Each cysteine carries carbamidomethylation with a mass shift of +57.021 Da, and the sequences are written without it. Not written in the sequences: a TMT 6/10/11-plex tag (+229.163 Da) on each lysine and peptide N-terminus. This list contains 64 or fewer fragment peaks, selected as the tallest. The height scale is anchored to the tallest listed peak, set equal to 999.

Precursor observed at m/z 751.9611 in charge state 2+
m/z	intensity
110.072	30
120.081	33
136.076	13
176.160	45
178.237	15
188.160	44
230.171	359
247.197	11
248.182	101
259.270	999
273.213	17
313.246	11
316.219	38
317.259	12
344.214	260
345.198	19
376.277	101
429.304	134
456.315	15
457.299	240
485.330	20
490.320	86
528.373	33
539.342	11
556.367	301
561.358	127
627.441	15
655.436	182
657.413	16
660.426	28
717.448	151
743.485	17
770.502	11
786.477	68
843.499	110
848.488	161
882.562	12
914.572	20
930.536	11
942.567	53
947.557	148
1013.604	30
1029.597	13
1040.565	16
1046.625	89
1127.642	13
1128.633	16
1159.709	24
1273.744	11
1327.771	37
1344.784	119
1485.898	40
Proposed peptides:
1. NIVVMGVANK | 0.99
Mods: only the fixed ones
Error: +1.4 ppm
Explained intensity: 63%
Bond coverage: 9 of 9
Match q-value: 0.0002
Protein's organism: Bacillus subtilis
Stretches of unproven order: none
Peak assignments: 230.171 tag ion, 556.367 b3, 344.214 b1, 457.299 b2, 655.436 b4, 848.488 y6, 717.448 y5, 947.557 y7, 429.304 a2, 561.358 y3, 843.499 b6, 376.277 y1, 1046.625 y8, 490.320 y2, 786.477 b5, 942.567 b7, 316.219 a1, 528.373 a3, 1013.604 b8, 660.426 y4, 1159.709 y9, 914.572 a7, 627.441 a4, 1127.642 b9, 1029.597 y8-NH3, 930.536 y7-NH3, 539.342 b3-NH3

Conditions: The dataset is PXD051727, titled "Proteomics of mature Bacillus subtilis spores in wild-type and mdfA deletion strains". Sampled organism(s): Bacillus subtilis PY79. Conditions of this sample: strain: PY79; material: mature spores; extract: high pH reversed-phase peptide fraction; fraction: 7. The enzyme used for digestion was trypsin. The mass spectrometer used for acquisition was Orbitrap Fusion.